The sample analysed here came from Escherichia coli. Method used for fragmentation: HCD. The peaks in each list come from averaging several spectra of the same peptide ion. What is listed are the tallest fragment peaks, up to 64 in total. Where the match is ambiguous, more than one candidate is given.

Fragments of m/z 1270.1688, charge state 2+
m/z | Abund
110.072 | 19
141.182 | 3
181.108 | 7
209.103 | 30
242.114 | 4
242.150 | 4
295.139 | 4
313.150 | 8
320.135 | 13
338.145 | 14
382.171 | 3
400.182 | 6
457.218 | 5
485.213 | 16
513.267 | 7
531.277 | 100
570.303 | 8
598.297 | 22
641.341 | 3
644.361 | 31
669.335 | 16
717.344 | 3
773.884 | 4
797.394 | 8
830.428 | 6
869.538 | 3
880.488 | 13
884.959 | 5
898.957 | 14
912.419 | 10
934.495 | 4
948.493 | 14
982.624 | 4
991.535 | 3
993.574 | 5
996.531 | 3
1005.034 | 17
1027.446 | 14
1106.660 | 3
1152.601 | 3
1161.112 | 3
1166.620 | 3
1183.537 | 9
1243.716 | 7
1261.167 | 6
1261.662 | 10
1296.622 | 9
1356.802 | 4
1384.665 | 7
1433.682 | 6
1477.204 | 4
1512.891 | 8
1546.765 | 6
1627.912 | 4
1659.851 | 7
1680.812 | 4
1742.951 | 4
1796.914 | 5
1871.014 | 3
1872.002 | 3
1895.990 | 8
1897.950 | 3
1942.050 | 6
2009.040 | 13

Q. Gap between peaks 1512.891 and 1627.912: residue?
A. The residue mass of aspartate (D) is 115.027, which matches the gap of 115.021.

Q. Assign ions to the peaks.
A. imm(H) = 110.072 | a2 = 181.108 | b2 = 209.103 | int PGS = 242.114 | int PGSA = 313.150 | b3-H2O = 320.135 | b3 = 338.145 | int PGSAS = 400.182 | a4 = 457.218 | b4 = 485.213 | y6-H2O = 513.267 | y6 = 531.277 | a5 = 570.303 | b5 = 598.297 | a6 = 641.341 | y7 = 644.361 | b6 = 669.335 | b13++ = 717.344 | b14++ = 773.884 | b7 = 797.394 | b15++ = 830.428 | y9 = 880.488 | b16++ = 898.957 | b8 = 912.419 | b17++ = 948.493 | y10 = 993.574 | b18++ = 1005.034 | b9 = 1027.446 | y11 = 1106.660 | b22-NH3++ = 1152.601 | b22++ = 1161.112 | b11 = 1183.537 | y12 = 1243.716 | p-H2O++ = 1261.167 | p-NH3++ = 1261.662 | b12 = 1296.622 | y13 = 1356.802 | b13 = 1433.682 | y15 = 1512.891 | b14 = 1546.765 | y16 = 1627.912 | b15 = 1659.851 | y17 = 1742.951 | b16 = 1796.914 | y18 = 1871.014 | y18 13C = 1872.002 | b17 = 1895.990 | y19 = 1942.050

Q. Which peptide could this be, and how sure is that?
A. HAEFLAQDDGVIHLLHVLPGSASL
Confidence in the match: 99%

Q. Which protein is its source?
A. Universal stress protein UP12 (uspG, P39177), residues 23 to 46.

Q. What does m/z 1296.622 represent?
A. The peak at m/z 1296.622 is assigned to b12, which represents the first 12 residues (HAEFLAQDDGVI), charge 1+.

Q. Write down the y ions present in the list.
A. y6, y7, y9, y10, y11, y12, y13, y15, y16, y17, y18 and y19.